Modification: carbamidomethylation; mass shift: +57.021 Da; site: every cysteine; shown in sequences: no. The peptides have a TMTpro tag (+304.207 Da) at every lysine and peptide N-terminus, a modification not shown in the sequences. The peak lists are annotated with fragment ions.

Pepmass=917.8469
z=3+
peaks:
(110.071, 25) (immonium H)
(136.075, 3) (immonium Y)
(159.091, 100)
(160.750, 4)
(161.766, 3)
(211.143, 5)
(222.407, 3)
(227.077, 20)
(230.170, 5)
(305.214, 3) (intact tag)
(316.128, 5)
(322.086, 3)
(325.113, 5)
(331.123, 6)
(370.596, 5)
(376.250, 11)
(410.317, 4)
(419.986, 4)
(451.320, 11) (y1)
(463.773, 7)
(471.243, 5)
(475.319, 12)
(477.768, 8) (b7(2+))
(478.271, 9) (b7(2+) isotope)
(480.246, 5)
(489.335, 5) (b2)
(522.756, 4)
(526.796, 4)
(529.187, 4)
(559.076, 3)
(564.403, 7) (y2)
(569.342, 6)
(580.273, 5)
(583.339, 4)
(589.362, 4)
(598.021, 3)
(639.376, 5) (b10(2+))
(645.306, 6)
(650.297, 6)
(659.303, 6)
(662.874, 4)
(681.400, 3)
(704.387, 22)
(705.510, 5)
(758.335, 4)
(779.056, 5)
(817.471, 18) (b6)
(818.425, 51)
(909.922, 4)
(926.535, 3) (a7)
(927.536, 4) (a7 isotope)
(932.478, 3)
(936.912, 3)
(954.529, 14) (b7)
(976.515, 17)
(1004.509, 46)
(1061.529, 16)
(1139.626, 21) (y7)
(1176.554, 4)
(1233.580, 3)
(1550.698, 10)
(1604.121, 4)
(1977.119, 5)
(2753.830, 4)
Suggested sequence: LAGGVDHPLLTSFPEGEYLK (highly likely)
Chemical formula: C115[13C]14H201N25[15N]4O36; Calculated mass: 2750.5140 Da; Explained intensity: 22%; Backbone bonds with an ion: 7 of 19; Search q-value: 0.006; Neutral mass: 2750.519 Da

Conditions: Proteolytic enzyme: trypsin. Instrument of acquisition: Orbitrap Exploris 480. The software merged each recognised isotope cluster into one peak at charge 1.